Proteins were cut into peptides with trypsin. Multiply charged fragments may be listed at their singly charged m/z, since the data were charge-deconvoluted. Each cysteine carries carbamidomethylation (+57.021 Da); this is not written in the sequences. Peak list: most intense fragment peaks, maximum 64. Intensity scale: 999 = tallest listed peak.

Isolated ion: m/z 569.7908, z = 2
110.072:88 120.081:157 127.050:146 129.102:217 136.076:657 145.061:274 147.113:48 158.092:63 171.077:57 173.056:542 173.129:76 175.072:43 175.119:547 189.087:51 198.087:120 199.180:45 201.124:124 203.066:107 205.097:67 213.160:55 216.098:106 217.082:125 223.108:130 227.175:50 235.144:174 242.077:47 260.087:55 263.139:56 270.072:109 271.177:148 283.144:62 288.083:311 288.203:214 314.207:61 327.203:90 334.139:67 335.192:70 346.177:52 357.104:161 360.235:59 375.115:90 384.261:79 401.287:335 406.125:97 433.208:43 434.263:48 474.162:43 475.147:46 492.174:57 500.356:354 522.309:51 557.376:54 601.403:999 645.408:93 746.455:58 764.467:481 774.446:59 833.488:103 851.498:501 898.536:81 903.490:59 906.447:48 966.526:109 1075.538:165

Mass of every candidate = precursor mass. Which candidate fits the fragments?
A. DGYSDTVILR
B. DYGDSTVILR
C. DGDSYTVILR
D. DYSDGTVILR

C, sequence DGDSYTVILR.

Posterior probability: 99%
Fragment matches: 601.403 = y5; 136.076 = immonium Y; 175.119 = y1; 173.056 = b2; 851.498 = y7; 764.467 = y6; 500.356 = y4; 401.287 = y3; 288.083 = b3; 145.061 = a2; 288.203 = y2; 357.104 = b4-H2O; 271.177 = y2-NH3; 201.124 = internal-TV; 966.526 = y8; 270.072 = b3-H2O; 203.066 = internal-DS; 833.488 = y7-H2O; 375.115 = b4; 384.261 = y3-NH3; 173.129 = internal-TV-CO; 158.092 = y1-NH3; 314.207 = internal-TVI; 746.455 = y6-H2O; 260.087 = a3; 213.160 = internal-VI; 227.175 = internal-IL; 199.180 = internal-IL-CO; 175.072 = internal-DS-CO